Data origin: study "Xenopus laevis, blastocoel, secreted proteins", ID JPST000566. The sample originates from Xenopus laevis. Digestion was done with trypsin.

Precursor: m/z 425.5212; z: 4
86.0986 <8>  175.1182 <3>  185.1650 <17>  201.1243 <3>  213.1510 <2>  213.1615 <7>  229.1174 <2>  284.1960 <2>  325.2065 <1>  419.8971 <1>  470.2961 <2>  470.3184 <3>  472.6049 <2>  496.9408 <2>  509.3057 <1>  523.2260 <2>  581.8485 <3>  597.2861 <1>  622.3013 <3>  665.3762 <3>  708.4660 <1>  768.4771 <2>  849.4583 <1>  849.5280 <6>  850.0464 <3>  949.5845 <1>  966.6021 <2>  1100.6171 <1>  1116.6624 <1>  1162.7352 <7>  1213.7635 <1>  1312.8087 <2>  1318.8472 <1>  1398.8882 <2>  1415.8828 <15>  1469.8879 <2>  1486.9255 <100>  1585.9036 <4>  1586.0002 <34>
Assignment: LVAPRPVSGPVRPVVR
Conf.: 0.99
Also possible: n/a
Molecular formula: C77H135N25O18 | Precursor error: +8.2 ppm | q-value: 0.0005
Peak annotations:
- 86.0986: immonium L/I
- 175.1182: y1
- 185.1650: a2
- 213.1615: b2
- 284.1960: b3
- 325.2065: int(APR)
- 470.3184: y4
- 581.8485: y11++
- 708.4660: y6-NH3
- 850.0464: prec++
- 949.5845: y9-NH3
- 966.6021: y9
- 1162.7352: y11
- 1318.8472: y12
- 1398.8882: y13-NH3
- 1415.8828: y13
- 1469.8879: y14-NH3
- 1486.9255: y14
- 1586.0002: y15